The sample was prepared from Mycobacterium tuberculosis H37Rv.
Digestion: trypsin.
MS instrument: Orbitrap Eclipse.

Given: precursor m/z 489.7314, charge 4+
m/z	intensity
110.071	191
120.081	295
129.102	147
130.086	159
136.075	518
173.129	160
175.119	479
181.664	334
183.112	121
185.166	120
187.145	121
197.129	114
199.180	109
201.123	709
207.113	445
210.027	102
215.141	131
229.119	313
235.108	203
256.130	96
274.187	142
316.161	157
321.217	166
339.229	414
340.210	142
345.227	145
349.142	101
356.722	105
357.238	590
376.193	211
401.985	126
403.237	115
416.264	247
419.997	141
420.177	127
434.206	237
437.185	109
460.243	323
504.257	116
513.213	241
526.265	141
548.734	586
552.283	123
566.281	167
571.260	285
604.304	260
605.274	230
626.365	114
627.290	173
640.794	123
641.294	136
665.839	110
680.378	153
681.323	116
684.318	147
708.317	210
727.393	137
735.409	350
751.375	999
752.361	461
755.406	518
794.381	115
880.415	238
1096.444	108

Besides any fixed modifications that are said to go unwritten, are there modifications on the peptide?
Negative.

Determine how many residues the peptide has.
Residues: 19.

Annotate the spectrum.
548.734 (y10++) | 136.075 (imm(Y)) | 175.119 (y1) | 207.113 (a2) | 571.260 (y5) | 513.213 (y9++) | 434.206 (y4) | 605.274 (y11++) | 708.317 (y6) | 235.108 (b2) | 110.071 (imm(H)) | 316.161 (b3-H2O) | 684.318 (y13++) | 641.294 (y12++ 13C) | 420.177 (y7++) | 640.794 (y12++) | 1096.444 (y10) | 256.130 (int TGP)

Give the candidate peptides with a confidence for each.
{"AYVTGPSALAADMHHSGDR": "99%"}
Probable co-eluting peptide: VEFDLSGGR (2+), giving 229.119 (b2) | 376.193 (y4) | 604.304 (y6) | 751.375 (y7) | 880.415 (y8)